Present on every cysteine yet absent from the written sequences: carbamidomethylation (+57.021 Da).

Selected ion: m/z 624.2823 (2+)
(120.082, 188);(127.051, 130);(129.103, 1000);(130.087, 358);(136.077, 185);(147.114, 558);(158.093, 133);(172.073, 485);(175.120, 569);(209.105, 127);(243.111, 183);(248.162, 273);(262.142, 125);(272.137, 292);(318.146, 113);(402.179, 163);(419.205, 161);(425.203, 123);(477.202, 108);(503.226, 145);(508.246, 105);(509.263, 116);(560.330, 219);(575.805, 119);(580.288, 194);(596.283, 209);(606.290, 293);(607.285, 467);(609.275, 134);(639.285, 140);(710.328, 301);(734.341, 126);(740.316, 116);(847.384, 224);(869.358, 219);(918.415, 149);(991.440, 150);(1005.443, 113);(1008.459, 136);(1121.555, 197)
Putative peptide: GNASAHAMEMTK [confident]
Modified residues: none
Cleavages seen: 10 of 11
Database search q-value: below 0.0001
Precursor neutral mass: 1246.550 Da
Residues the ladder does not order: G1-N2
Peak annotations: 147.114 y_1, 248.162 y_2, 508.246 y_4, 639.285 y_5, 710.328 y_6, 847.384 y_7, 918.415 y_8, 1005.443 y_9, 503.226 y_9++, 172.073 b_2, 243.111 b_3, 609.275 b_7, 740.316 b_8, 869.358 b_9, 129.103 y_1-H2O, 130.087 y_1-NH3

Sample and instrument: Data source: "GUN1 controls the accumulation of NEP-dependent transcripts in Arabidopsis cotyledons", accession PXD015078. Sample source (organism): Arabidopsis thaliana. Sample details: strain: Col-0; genotype: wild type; material: seedlings (cotyledons); treatment: lincomycin; time: 6 days after sowing; extract: soluble protein fraction. The digestion used trypsin. Spectra were acquired on Q Exactive.